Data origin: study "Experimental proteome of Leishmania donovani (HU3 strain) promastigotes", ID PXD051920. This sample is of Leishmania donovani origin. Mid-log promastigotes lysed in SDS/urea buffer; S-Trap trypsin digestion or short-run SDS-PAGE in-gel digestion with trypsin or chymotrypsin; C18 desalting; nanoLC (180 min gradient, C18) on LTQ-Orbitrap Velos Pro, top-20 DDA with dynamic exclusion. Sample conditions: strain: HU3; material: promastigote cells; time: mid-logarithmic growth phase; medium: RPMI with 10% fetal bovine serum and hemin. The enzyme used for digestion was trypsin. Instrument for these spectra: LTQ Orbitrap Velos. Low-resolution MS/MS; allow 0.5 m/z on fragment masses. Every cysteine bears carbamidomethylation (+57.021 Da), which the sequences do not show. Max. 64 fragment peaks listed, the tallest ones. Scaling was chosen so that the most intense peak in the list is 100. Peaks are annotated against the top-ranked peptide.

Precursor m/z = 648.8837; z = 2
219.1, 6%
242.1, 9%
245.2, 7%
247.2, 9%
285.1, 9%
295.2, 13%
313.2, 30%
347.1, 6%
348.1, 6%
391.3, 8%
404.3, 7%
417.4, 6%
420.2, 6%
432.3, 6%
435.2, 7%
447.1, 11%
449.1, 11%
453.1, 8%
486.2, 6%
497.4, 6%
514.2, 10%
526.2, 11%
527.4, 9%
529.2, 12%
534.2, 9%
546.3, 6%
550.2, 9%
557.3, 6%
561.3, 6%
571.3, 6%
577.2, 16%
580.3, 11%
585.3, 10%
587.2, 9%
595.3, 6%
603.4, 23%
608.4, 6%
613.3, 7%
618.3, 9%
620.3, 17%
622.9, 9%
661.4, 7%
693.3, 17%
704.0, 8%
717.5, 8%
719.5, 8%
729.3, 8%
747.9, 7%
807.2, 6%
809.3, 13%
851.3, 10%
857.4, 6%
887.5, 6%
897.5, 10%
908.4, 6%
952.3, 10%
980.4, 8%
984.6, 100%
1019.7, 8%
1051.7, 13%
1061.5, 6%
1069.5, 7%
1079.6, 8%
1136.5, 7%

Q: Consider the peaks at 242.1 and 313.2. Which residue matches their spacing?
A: Between the peaks lies a gap of 71.1, matching alanine (A), for which the residue mass is 71.0.

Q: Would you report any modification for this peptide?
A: The answer is no.

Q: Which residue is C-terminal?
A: That is lysine (K).

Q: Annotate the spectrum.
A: 242.1 [b3]; 285.1 [a4]; 295.2 [b4-H2O]; 313.2 [b4]; 420.2 [y4]; 580.3 [b7]; 603.4 [y6-NH3]; 613.3 [y13++]; 620.3 [y6]; 717.5 [y7]; 887.5 [y9]; 984.6 [y10]

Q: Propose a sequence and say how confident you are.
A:
1. AVAAPAVPTVSVSK	99%

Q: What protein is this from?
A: CS domain family protein (CGC20_34505, A0A3S7X5U5), residues 60 to 73.

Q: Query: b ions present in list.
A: b3, b4 and b7.

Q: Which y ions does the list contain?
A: y4, y6, y7, y9, y10 and y13.